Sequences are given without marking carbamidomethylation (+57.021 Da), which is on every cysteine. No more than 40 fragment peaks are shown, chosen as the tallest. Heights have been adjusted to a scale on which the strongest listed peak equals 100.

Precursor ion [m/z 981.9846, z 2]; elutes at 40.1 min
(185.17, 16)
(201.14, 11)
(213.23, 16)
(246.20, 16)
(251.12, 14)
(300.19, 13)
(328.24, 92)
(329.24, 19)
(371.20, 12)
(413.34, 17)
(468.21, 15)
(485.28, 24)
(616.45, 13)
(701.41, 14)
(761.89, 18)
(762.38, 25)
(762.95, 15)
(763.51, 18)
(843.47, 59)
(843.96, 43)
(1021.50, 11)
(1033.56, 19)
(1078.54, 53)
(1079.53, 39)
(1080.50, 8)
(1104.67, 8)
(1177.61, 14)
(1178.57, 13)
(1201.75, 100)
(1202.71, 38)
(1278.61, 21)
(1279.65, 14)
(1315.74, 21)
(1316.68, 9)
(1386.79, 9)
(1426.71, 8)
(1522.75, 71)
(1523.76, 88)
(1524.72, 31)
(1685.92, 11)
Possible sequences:
1. VIDIPFTVGGGVNSMDDAR: 90%
Modifications: none
Bonds covered: 8 of 18
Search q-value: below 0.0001
Protein match: Imidazole glycerol phosphate synthase subunit HisF (hisF, A9A5X0)
Species: Nitrosopumilus maritimus
Precursor neutral mass: 1961.955 Da
Stretches of unproven order: V1-I2, P5-F6, G10-D17, A18-R19
Ions assigned: 328.24 [b(3)], 1522.75 [y(15)], 1078.54 [y(11)], 1079.53 [y(11) 13C], 1278.61 [y(13)], 761.89 [y(15)(2+)], 413.34 [a(4)], 185.17 [a(2)], 246.20 [y(2)], 213.23 [b(2)], 1177.61 [y(12)], 1279.65 [y(13) 13C], 1178.57 [y(12) 13C], 300.19 [a(3)], 1021.50 [y(10)]

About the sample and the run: In terms of species, the sample is from Nitrosopumilus maritimus SCM1. Sample details: strain: SCM1; material: whole cells; medium: trace metal clean medium with 1 mM ammonia. The proteins had been digested by trypsin. Acquisition instrument: Orbitrap Fusion. Expect fragment mass errors of up to 0.5 m/z.